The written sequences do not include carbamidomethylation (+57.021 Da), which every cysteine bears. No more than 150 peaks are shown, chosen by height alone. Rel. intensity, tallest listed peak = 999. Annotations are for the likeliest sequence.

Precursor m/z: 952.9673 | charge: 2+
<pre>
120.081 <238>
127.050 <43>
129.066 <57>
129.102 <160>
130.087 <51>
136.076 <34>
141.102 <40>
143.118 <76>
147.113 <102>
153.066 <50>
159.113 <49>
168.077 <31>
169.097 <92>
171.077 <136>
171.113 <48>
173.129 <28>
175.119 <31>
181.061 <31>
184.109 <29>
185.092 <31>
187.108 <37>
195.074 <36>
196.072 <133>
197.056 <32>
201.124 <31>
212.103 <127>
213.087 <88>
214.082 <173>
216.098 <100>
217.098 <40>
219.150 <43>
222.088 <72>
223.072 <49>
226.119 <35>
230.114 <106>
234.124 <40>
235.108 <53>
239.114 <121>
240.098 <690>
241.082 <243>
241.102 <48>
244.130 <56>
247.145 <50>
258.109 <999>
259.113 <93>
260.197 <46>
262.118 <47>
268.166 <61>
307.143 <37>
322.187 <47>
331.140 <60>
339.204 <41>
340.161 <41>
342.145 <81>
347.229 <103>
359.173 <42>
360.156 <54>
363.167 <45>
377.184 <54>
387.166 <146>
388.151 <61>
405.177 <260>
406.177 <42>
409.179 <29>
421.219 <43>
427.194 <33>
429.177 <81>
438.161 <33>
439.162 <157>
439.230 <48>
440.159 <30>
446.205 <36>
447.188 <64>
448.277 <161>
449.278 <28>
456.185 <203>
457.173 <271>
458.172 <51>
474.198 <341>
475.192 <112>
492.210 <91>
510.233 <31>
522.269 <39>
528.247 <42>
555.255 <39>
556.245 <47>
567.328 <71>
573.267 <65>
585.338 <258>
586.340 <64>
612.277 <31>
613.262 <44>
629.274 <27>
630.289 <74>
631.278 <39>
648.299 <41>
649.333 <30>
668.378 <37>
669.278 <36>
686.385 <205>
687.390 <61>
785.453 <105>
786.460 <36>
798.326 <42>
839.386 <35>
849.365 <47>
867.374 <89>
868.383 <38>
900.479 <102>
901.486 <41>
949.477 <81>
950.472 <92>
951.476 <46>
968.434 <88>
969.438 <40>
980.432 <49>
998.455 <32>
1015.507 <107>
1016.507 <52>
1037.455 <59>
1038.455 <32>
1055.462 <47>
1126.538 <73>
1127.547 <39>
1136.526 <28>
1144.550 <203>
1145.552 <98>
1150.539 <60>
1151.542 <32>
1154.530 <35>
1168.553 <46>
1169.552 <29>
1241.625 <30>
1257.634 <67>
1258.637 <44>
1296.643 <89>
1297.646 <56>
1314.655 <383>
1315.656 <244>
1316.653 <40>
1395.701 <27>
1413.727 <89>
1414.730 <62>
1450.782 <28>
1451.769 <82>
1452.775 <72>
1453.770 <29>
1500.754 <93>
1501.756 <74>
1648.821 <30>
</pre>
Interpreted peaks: 147.11 -> y1; 260.20 -> y2; 347.23 -> y3; 448.28 -> y4; 585.34 -> y5; 686.39 -> y6; 785.45 -> y7; 900.48 -> y8; 1015.51 -> y9; 1144.55 -> y10; 1257.63 -> y11; 1314.66 -> y12; 1413.73 -> y13; 1500.75 -> y14; 258.11 -> b2; 405.18 -> b3; 492.21 -> b4; 648.30 -> b6; 129.10 -> y1-H2O; 130.09 -> y1-NH3; 567.33 -> y5-H2O; 668.38 -> y6-H2O; 1126.54 -> y10-H2O; 1296.64 -> y12-H2O; 240.10 -> b2-H2O; 241.08 -> b2-NH3; 387.17 -> b3-H2O; 388.15 -> b3-NH3; 474.20 -> b4-H2O; 573.27 -> b5-H2O; 630.29 -> b6-H2O; 631.28 -> b6-NH3; 230.11 -> a2; 377.18 -> a3; 143.12 -> internal GI-CO; 159.11 -> internal SV-CO; 169.10 -> internal SV-H2O; 171.11 -> internal GI; 173.13 -> internal VT-CO; 187.11 -> internal SV; 201.12 -> internal VT; 217.10 -> internal FS-H2O; 226.12 -> internal SVG-H2O; 234.12 -> internal NF-CO; 235.11 -> internal FS; 239.11 -> internal TH; 244.13 -> internal SVG; 262.12 -> internal NF; 340.16 -> internal THT; 427.19 -> internal THTS; 439.23 -> internal VTHT; 120.08 -> F immonium; 241.10 -> b2-H2O 13C; 259.11 -> b2 13C; 406.18 -> b3 13C; 449.28 -> y4 13C; 586.34 -> y5 13C; 687.39 -> y6 13C; 786.46 -> y7 13C; 901.49 -> y8 13C; 1016.51 -> y9 13C; 1127.55 -> y10-H2O 13C; 1145.55 -> y10 13C; 1258.64 -> y11 13C; 1297.65 -> y12-H2O 13C; 1315.66 -> y12 13C; 1316.65 -> y12 13C2; 1414.73 -> y13 13C; 1501.76 -> y14 13C
Call: [+42.0106]-TNFSVGIEDDVTHTSIK (80%); another sequence or form (20%)

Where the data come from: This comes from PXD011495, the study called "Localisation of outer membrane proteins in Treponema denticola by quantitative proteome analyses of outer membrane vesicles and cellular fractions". Sampled organism(s): Treponema denticola ATCC 35405. Experimental condition: strain: ATCC 35405. Cleavage enzyme: trypsin. The spectra come from Q Exactive, and fragmentation was by HCD.